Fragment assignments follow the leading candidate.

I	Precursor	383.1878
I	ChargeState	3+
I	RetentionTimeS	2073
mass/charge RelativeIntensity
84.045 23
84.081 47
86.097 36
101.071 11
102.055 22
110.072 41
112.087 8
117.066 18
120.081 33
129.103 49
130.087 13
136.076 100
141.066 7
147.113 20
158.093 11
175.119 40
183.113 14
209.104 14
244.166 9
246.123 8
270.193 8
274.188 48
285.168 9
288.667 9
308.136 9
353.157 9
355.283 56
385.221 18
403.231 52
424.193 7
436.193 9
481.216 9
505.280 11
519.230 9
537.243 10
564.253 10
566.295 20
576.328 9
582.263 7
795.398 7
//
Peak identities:
175.119  y1 +R
274.188  y2 +V
403.231  y3 +E
566.295  y4 +Y
795.398  y7 +AGT
353.157  b3 +[Carbamidomethyl]-SAH
424.193  b4 +A
481.216  b5 +G
582.263  b6 +T
158.093  y1-NH3
385.221  y3-H2O
564.253  b6-H2O
117.066  a1
209.104  int. AH
84.045  imm. E-H2O
102.055  imm. E
110.072  imm. H
112.087  imm. R-NH3
136.076  imm. Y
Top candidate: [Carbamidomethyl]-SAHAGTYEVR
Probability: 0.70

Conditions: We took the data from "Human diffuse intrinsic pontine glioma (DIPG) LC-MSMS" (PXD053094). Sample: Homo sapiens. The study examines how H3.3K27M oncohistones drive CREB5/ID1 expression to sustain stem-like states in diffuse intrinsic pontine glioma cells, and how CREB5 cooperates with BRG1. Flag-tag immunoprecipitation coupled with mass spectrometry was used to identify interaction partners of a Flag-tagged bait, compared with an empty-vector control. Sample details: material: anti-Flag immunoprecipitate from whole-cell lysate; extract: Flag affinity pull-down, SDS-PAGE gel bands. The sample was digested using trypsin. Spectra were acquired by HCD fragmentation; the instrument was Q Exactive HF.